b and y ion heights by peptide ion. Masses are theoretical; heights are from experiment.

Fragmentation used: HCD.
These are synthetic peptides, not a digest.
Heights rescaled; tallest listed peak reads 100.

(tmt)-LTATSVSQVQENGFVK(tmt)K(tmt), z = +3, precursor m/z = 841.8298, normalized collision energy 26
```text
1487.790 : 8 b12
1407.836 : 25 y8
1373.747 : 25 b11
1279.777 : 21 y7
1244.705 : 12 b10
1116.646 : 38 b9
1091.118 : 100 y16++
1074.607 : 50 b16++
1040.594 : 38 y15++
1036.692 : 29 y5
1017.578 : 33 b8
1005.075 : 46 y14++
954.551 : 38 y13++
911.035 : 25 y12++
889.519 : 29 b7
861.501 : 88 y11++
832.602 : 38 y3
817.985 : 29 y10++
802.487 : 58 b6
753.956 : 50 y9++
733.534 : 42 y2
704.422 : 50 y8++
703.419 : 29 b5
640.392 : 33 y7++
575.871 : 75 y6++
518.850 : 42 y5++
515.339 : 25 b3
490.339 : 12 y4++
444.302 : 29 b2
416.805 : 8 y3++
376.276 : 38 y1
367.270 : 17 y2++
343.254 : 62 b1
```

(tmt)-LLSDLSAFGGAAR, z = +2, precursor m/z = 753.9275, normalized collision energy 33
```text
1332.736 : 22 b12
1261.699 : 12 b11
1190.662 : 5 b10
1164.601 : 86 y12
1133.640 : 11 b9
1076.619 : 15 b8
1051.517 : 65 y11
964.485 : 14 y10
929.551 : 38 b7
858.513 : 20 b6
849.458 : 100 y9
771.481 : 19 b5
736.374 : 16 y8
658.397 : 85 b4
649.342 : 7 y7
578.305 : 5 y6
543.370 : 15 b3
456.338 : 36 b2
431.236 : 12 y5
343.254 : 81 b1
246.156 : 4 y2
175.119 : 43 y1
```

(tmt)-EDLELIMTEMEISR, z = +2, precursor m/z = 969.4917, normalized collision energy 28
```text
1579.771 : 7 y13
1563.748 : 6 b11
1464.744 : 22 y12
1351.660 : 7 y11
1303.665 : 11 b9
1222.617 : 22 y10
1109.533 : 27 y9
1073.575 : 22 b7
996.449 : 39 y8
942.535 : 46 b6
865.408 : 19 y7
829.450 : 45 b5
764.361 : 4 y6
716.366 : 46 b4
635.318 : 36 y5
587.324 : 17 b3
504.278 : 6 y4
474.240 : 100 b2
375.235 : 28 y3
359.213 : 32 b1
262.151 : 9 y2
175.119 : 27 y1
```

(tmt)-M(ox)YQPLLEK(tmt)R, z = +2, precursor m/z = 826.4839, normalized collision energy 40
```text
1275.762 : 47 y8
1112.699 : 21 y7
984.640 : 100 y6
887.588 : 6 y5
774.503 : 11 y4
668.328 : 8 b3
661.419 : 10 y3
540.269 : 4 b2
532.377 : 91 y2
492.824 : 12 y6++
377.206 : 24 b1
175.119 : 52 y1
```

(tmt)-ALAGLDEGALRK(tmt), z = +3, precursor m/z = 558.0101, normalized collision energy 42
```text
1258.732 : 5 y10
1187.695 : 6 y9
1140.646 : 1 b10
1130.673 : 1 y8
1027.562 : 5 b9
1017.589 : 4 y7
956.525 : 6 b8
902.562 : 5 y6
899.504 : 4 b7
773.519 : 4 y5
770.461 : 39 b6
686.411 : 15 y11++
655.434 : 14 b5
648.877 : 3 b11++
629.869 : 15 y10++
594.351 : 9 y9++
565.840 : 2 y8++
542.350 : 45 b4
532.377 : 2 y2
509.298 : 4 y7++
485.328 : 26 b3
451.785 : 100 y6++
414.291 : 37 b2
387.263 : 60 y5++
376.276 : 51 y1
358.753 : 2 y4++
323.234 : 3 y3++
301.207 : 57 b1
266.692 : 3 y2++
```

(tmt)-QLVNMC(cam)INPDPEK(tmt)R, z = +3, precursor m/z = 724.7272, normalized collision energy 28
```text
1414.702 : 7 b10
1202.622 : 2 b8
1088.579 : 1 b7
999.531 : 2 b13++
975.495 : 2 b6
970.552 : 2 y6
907.976 : 3 y13++
851.434 : 2 y12++
815.465 : 3 b5
801.900 : 2 y11++
758.472 : 6 y4
684.424 : 4 b4
570.381 : 5 b3
542.801 : 2 y7++
485.780 : 4 y6++
471.313 : 4 b2
379.740 : 100 y4++
358.229 : 5 b1
266.692 : 11 y2++
175.119 : 3 y1
```

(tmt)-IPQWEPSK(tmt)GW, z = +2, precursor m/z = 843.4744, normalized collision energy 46
```text
1343.695 : 5 y9
1118.583 : 5 y7
932.504 : 12 y6
883.488 : 4 b5
803.461 : 100 y5
754.445 : 3 b4
706.409 : 29 y4
619.377 : 26 y3
568.366 : 16 b3
440.307 : 7 b2
343.254 : 84 b1
```

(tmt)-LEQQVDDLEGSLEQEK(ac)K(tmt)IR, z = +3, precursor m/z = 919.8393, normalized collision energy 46
```text
1458.848 : 3 y10
1201.710 : 4 y7
1170.620 : 2 b8
1072.668 : 5 y6
1057.536 : 24 b7
944.609 : 2 y5
942.509 : 10 b6
827.482 : 8 b5
815.566 : 9 y4
729.927 : 2 y10++
728.414 : 42 b4
701.417 : 8 y9++
645.461 : 5 y3
601.359 : 24 y7++
600.355 : 55 b3
536.837 : 3 y6++
472.808 : 2 y5++
472.297 : 100 b2
408.287 : 5 y4++
343.254 : 81 b1
288.203 : 11 y2
175.119 : 46 y1
```

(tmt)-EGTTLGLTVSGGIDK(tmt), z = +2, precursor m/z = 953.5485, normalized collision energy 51
```text
904.530 : 1 y7
901.519 : 5 b7
805.462 : 3 y6
788.435 : 38 b6
731.414 : 21 b5
718.430 : 2 y5
661.408 : 2 y4
618.330 : 61 b4
604.387 : 1 y3
517.282 : 86 b3
491.303 : 10 y2
416.234 : 73 b2
376.276 : 56 y1
359.213 : 100 b1
```